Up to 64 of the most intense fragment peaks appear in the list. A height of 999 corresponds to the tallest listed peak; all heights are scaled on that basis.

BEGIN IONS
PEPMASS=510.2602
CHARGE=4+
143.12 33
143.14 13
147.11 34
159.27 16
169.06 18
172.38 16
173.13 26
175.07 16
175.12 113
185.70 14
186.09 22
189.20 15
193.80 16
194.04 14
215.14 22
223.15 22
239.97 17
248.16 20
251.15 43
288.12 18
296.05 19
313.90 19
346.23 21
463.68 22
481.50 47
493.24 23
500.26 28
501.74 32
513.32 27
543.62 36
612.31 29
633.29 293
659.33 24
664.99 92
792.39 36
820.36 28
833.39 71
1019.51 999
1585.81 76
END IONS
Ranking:
* KLSLGQYDNDAGGQLPFSK, 0.15
* KAGHHQTAYNALLNAGESR, 0.15
Ions assigned (top candidate):
- 147.11: y1
- 1019.51: b9
- 186.09: int(GQ)

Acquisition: Organism of origin: Homo sapiens. The protease here was trypsin. MS instrument: Q Exactive. The peak lists were processed by MaxQuant, which moves fragments of known charge to their 1+ m/z.